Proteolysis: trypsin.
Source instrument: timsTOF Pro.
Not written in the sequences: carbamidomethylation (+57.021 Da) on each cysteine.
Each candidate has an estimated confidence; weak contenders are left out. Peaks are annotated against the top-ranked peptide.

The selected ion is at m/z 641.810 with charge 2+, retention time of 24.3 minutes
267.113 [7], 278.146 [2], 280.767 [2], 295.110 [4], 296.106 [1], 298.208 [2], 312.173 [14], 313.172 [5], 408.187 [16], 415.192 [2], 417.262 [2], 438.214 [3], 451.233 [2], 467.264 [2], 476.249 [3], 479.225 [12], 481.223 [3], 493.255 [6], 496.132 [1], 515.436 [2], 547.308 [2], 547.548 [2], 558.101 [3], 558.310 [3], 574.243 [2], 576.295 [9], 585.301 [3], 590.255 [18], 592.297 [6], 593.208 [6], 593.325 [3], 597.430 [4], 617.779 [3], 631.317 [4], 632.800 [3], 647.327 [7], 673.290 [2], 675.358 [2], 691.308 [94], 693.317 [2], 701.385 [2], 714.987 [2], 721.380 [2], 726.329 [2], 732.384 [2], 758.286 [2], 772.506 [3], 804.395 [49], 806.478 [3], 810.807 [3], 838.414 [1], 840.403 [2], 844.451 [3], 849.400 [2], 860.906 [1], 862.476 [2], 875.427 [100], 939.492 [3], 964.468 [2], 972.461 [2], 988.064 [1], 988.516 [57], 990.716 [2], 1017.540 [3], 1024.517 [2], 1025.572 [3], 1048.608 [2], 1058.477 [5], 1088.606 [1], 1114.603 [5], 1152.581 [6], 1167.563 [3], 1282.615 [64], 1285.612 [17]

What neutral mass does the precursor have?
M = (m/z − 1.00728) × 2 = 1281.605 Da.

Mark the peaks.
312.173 = y2, 590.255 = y4, 691.308 = y5, 804.395 = y6, 875.427 = y7, 438.214 = y7²⁺, 988.516 = y8, 576.295 = y9²⁺, 295.110 = b2, 408.187 = b3, 479.225 = b4, 673.290 = y5-H2O, 675.358 = b6-H2O, 838.414 = b7-H2O, 267.113 = a2, 451.233 = a4, 632.800 = precursor-H2O²⁺, 1282.615 = precursor, 298.208 = int LAL

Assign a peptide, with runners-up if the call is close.
MYLALTYDHR
Match probability: 99%
Alternatives: none

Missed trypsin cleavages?
Count: 0.

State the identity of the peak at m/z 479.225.
Peak m/z 479.225 -> b4: the first 4 residues (MYLA), charge 1+.